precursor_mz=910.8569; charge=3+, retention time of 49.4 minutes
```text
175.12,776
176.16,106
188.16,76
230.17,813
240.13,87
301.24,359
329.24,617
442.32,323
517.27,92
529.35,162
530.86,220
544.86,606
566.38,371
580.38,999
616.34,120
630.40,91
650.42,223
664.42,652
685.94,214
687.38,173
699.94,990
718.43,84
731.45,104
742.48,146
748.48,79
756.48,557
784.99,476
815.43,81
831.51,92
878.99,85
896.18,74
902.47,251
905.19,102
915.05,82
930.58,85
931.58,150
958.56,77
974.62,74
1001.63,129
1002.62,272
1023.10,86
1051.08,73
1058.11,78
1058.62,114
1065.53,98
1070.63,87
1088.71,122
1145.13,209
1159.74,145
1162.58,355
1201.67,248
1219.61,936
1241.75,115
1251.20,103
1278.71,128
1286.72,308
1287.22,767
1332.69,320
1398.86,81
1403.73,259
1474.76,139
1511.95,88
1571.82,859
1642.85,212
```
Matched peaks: 175.12 (y1 +R), 517.27 (y4 +QVD), 616.34 (y5 +V), 687.38 (y6 +A), 815.43 (y7 +Q), 902.47 (y8 +S), 1065.53 (y9 +Y), 1162.58 (y10 +P), 1219.61 (y11 +G), 1332.69 (y12 +I), 1403.73 (y13 +A), 1474.76 (y14 +A), 1571.82 (y15 +P), 1642.85 (y16 +A), 1051.08 (y18(2+) +TK(tmt)), 1145.13 (y20(2+) +ST), 1201.67 (y21(2+) +I), 329.24 (b1 +(tmt)-V), 442.32 (b2 +I), 529.35 (b3 +S), 630.40 (b4 +T), 731.45 (b5 +T), 1088.71 (b6 +K(tmt)), 544.86 (b6(2+)), 1159.74 (b7 +A), 580.38 (b7(2+)), 664.42 (b9(2+) +PA), 1398.86 (b10 +A), 699.94 (b10(2+)), 1511.95 (b11 +I), 756.48 (b11(2+)), 784.99 (b12(2+) +G), 915.05 (b14(2+) +PY), 958.56 (b15(2+) +S), 1058.11 (b17(2+) +QA), 301.24 (a1), 905.19 (precursor-NH3(3+)), 240.13 (internal APA), 230.17 (whole tag), 1058.62 (b17(2+) isotope)
Sequence: (tmt)-VISTTK(tmt)APAAIGPYSQAVQVDR (very high, 99%)
Formula: C116[13C]8H206N30[15N]2O36; Monoisotopic mass: 2729.5482 Da; Precursor mass error: +0.3 ppm; Explained intensity: 76%; Bonds covered: 19 of 21; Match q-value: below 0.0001; Protein match: 2-iminobutanoate/2-iminopropanoate deaminase (Rida, P52760); Organism: Mus musculus; Stretches of unproven order: Q19-D21

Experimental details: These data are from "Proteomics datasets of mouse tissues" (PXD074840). The sample originates from Mus musculus. Sample conditions: strain: C57BL/6N; sex: male and female mixed in TMT set. Digestion was done with trypsin. The fragmentation method was HCD, and the measurements were made on Orbitrap Exploris 240.